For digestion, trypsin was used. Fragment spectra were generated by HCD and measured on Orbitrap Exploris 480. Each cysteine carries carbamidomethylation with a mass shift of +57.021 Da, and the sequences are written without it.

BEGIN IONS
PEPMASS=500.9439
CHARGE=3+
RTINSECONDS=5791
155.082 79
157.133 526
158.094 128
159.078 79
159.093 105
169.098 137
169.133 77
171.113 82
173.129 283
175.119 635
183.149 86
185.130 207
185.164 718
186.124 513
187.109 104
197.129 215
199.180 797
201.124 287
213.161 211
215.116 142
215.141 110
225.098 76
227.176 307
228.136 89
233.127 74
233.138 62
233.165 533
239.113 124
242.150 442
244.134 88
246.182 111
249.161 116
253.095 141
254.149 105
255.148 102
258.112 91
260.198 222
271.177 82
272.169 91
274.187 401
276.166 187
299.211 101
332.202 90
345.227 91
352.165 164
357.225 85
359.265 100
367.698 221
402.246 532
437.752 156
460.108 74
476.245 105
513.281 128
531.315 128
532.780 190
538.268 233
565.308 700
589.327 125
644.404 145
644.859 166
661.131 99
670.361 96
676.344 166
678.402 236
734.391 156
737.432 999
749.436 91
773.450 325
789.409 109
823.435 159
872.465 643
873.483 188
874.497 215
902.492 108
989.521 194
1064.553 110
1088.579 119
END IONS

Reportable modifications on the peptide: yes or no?
None to report.

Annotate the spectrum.
175.119 is y1 +R, 345.227 is y3 +IG, 402.246 is y4 +G, 565.308 is y5 +Y, 678.402 is y6 +I, 749.436 is y7 +A, 239.113 is b2 +HT, 538.268 is b5 +EIG, 823.435 is b8 +LTA, 158.094 is y1-17, 215.116 is y2-17, 734.391 is b7-18, 367.698 is b7-18(2+), 228.136 is int. GIG

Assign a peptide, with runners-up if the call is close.
HTEIGLTAIYGIGR
Probability correct: 0.99

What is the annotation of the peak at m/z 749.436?
The annotation at m/z 749.436 is y7, which stands for the last 7 residues (AIYGIGR), charge 1+.

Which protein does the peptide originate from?
Small ribosomal subunit protein uS13 (rpsM, Q1LI60), residues 14 to 27.